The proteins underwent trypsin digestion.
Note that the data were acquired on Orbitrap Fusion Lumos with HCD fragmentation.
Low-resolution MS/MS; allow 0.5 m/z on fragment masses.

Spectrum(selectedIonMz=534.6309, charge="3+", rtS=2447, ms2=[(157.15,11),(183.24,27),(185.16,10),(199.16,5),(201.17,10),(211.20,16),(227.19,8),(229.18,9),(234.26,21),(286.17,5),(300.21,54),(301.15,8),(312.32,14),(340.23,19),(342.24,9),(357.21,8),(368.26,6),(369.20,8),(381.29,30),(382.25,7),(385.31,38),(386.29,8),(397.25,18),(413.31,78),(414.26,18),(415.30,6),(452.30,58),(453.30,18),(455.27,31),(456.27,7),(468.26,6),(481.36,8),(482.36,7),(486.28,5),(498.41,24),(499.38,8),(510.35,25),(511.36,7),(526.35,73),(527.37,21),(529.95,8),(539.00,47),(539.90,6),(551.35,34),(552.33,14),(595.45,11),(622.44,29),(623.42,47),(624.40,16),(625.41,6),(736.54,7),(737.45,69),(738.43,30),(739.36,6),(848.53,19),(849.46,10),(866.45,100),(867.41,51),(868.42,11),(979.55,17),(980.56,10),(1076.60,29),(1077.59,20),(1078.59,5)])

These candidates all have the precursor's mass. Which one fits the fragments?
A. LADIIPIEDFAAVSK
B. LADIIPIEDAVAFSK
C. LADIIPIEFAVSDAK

B, LADIIPIEDAVAFSK.

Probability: 99%
Peak identities:
157.15: a2
185.16: b2
234.26: y2
300.21: b3
369.20: y7²⁺
381.29: y3
382.25: y3 13C
385.31: a4
413.31: b4
414.26: b4 13C
452.30: y4
453.30: y4 13C
481.36: y9-H2O²⁺
498.41: a5
526.35: b5 or b10²⁺
529.95: y10-H2O²⁺
539.00: y10²⁺
551.35: y5
552.33: y5 13C
595.45: y11²⁺ or a6
622.44: y6
623.42: b6
624.40: b6 13C
736.54: b7
737.45: y7
738.43: y7 13C
866.45: y8
867.41: y8 13C
979.55: y9
1076.60: y10
1077.59: y10 13C